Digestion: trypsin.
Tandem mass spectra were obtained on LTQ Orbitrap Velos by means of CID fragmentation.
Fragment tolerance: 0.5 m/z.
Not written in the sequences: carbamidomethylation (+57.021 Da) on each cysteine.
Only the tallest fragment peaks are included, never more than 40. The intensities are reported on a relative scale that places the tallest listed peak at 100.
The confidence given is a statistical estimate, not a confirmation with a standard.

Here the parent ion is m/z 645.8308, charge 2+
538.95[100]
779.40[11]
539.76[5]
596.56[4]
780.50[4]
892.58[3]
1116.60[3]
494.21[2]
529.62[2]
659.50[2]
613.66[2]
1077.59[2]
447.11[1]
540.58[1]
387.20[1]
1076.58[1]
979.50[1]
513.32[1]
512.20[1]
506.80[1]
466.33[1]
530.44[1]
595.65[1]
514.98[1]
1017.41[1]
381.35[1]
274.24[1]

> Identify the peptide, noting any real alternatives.
VDPSIM(ox)GGMIVR
Match confidence: 90%
Next best: VDPSIMGGM(ox)IVR (10%)

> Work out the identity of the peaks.
274.24 y2, 494.21 b5-H2O, 538.95 y10²⁺, 596.56 y11²⁺, 659.50 b6, 779.40 y7, 780.50 y7 13C, 892.58 y8, 1116.60 b11

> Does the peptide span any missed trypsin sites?
No site was missed.

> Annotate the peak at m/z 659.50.
For m/z 659.50, the assignment is b6: the first 6 residues (VDPSIM), charge 1+.